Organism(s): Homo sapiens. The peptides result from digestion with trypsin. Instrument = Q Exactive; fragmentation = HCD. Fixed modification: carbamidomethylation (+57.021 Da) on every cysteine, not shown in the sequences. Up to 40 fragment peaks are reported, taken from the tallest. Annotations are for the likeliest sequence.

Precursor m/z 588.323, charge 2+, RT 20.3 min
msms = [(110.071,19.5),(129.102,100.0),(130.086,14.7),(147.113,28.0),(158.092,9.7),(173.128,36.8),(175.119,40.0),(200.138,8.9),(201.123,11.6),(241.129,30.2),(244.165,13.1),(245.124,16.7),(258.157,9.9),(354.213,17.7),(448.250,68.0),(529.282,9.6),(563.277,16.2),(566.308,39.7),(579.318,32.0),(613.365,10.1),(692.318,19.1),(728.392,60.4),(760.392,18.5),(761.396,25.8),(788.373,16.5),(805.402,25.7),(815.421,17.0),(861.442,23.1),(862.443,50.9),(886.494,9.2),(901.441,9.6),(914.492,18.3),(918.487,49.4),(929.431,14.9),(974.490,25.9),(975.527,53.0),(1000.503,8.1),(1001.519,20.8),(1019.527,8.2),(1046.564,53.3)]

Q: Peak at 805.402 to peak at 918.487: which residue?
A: For a gap of 113.085, the match is leucine or isoleucine (L/I), with residue mass 113.084.

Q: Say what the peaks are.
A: y1 = 175.119; y4 = 448.250; y5 = 563.277; y6 = 692.318; y7 = 805.402; y8 = 918.487; b2 = 258.157; b5 = 613.365; b6 = 728.392; b7 = 815.421; b8 = 914.492; b9 = 1001.519; y1-NH3 = 158.092; y2-NH3 = 245.124; y7-NH3 = 788.373; y9-NH3++ = 529.282; b2-NH3 = 241.129; b3-NH3 = 354.213; a8 = 886.494; precursor-H2O++ = 579.318

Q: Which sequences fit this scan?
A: TRLLEDSVSR (confidence 0.99)

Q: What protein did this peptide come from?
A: Paralemmin-1 (PALM, O75781), residues 81 to 90.

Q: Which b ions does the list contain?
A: b2, b5, b6, b7, b8 and b9.

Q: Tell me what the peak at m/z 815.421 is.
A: The m/z 815.421 peak is b7, meaning the first 7 residues (TRLLEDS), charge 1+.